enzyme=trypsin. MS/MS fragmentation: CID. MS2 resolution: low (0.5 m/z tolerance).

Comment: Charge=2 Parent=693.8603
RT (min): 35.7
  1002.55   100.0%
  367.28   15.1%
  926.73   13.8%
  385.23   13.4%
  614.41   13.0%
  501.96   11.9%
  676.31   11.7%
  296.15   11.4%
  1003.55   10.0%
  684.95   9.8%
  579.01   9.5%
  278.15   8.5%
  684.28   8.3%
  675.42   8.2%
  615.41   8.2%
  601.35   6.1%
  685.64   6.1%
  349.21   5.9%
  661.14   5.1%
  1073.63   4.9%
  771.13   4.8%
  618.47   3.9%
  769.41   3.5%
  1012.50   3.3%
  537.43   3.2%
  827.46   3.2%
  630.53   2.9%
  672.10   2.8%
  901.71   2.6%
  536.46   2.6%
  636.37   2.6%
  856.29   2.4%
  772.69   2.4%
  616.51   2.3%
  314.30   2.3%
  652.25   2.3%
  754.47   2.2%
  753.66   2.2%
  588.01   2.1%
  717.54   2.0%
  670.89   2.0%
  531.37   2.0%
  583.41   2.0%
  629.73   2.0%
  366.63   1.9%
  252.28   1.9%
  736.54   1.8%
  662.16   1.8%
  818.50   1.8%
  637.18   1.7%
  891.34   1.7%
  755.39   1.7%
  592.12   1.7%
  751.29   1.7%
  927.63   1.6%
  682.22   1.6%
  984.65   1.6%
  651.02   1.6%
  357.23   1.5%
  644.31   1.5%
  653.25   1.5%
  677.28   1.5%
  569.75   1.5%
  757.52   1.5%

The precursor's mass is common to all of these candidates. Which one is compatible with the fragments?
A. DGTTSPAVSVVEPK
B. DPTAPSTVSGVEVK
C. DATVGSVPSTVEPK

Option B.

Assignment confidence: very high
Ions assigned: 296.15 (b3-H2O+), 314.30 (b3+), 367.28 (b4-H2O+), 385.23 (b4+), 501.96 (y10++), 531.37 (y5+), 537.43 (y11++), 579.01 (y12-H2O++), 588.01 (y12++), 601.35 (y6-NH3+), 618.47 (y6+), 636.37 (y13++), 652.25 (b7-H2O+), 684.95 (precursor-H2O++), 717.54 (y7+), 769.41 (b8+), 856.29 (b9+), 1002.55 (y10+), 1003.55 (y10+ iso1), 1012.50 (b11+), 1073.63 (y11+)